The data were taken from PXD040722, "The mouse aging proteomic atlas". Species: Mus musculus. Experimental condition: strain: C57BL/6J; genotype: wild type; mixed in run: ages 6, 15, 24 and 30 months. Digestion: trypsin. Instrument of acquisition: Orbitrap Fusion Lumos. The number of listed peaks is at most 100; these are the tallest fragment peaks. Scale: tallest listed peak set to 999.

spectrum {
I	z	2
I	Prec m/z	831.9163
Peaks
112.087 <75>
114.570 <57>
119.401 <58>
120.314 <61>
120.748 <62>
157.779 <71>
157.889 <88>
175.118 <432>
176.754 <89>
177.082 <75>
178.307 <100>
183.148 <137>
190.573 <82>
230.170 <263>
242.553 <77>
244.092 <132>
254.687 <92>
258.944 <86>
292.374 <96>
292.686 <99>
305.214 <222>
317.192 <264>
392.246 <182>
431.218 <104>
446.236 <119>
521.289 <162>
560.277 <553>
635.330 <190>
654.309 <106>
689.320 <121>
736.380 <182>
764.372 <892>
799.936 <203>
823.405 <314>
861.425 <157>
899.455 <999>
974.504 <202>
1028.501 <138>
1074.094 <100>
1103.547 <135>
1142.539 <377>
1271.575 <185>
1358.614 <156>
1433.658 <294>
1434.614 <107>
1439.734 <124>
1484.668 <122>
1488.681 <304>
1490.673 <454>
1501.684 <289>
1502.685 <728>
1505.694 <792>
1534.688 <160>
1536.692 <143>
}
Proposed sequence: [+304.2071]-SENEPIENEAAR [very strong, 99%]
Modifications: a TMTpro tag on the N-terminus; Precursor mass error: -0.1 ppm; Intensity explained: 52%; Bond coverage: 10 of 11; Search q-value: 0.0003; From protein: Succinate--CoA ligase [GDP-forming] subunit beta, mitochondrial (Suclg2, Q9Z2I8); Residues: 281-292; Observed mass: 1661.818 Da; Order taken from the database: none
Identified fragments:
* 112.087 = imm. R-NH3
* 175.118 = y1
* 244.092 = int EN
* 305.214 = whole tag
* 317.192 = y3
* 392.246 = b1
* 446.236 = y4
* 521.289 = b2
* 560.277 = y5
* 635.330 = b3
* 654.309 = int PIENEA
* 689.320 = y6
* 736.380 = a4
* 764.372 = b4
* 823.405 = parent-NH3++
* 861.425 = b5
* 899.455 = y8
* 974.504 = b6
* 1028.501 = y9
* 1103.547 = b7
* 1142.539 = y10
* 1271.575 = y11